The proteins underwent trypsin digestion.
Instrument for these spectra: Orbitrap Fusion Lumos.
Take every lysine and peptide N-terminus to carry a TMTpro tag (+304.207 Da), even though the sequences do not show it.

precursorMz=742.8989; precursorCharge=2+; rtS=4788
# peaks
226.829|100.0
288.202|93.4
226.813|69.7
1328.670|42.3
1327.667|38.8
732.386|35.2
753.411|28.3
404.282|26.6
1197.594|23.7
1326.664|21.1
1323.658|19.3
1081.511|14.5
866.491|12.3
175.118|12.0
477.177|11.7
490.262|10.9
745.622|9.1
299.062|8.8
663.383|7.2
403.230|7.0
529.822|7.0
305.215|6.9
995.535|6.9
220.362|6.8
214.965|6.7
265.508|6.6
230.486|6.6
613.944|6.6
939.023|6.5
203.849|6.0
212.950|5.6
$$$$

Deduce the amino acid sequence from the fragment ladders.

At charge 2+, a precursor m/z of 742.8989 gives a neutral mass of 1483.783 Da.

y series, reading in from the C-terminus, initial value water plus a proton (19.018):
y1 175.118: +156.100 = R
y2 288.202: +113.084 = L/I
y3 403.230: +115.028 = D
y4 490.262: +87.032 = S
y6 732.386: +242.124 = a gap consistent with E + L/I
y? 1081.511: +349.125 = a gap consistent with W + Y
Remainder from the last y ion to MH+: 403.28 = V with the terminal +304.21

Series: b; read from: N-terminus; start: a proton (1.007):
b1 404.282: +403.275 = V with the terminal +304.21
b? 753.411: +349.129 = a gap consistent with W + Y
b? 866.491: +113.080 = L/I
b? 995.535: +129.044 = E
b? 1197.594: +202.059 = a gap consistent with A + M, or C + V, or D + S
Delta (MH+ - H2O - last b): 269.19 = a gap consistent with L/I + R

From these steps alone: V[349.129 Da]LESDLR. Each L may be isoleucine.

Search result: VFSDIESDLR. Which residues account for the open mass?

The gap of 349.129 is FSD, calculated 349.127.
Total: 1483.784 Da calculated, 1483.783 Da from the precursor.

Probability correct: 99%
Marked peaks:
  175.118 y1+
  288.202 y2+
  305.215 intact tag
  403.230 y3+
  404.282 b1+
  490.262 y4+
  732.386 y6+
  753.411 b4+
  866.491 b5+
  995.535 b6+
  1081.511 y9+
  1197.594 b8+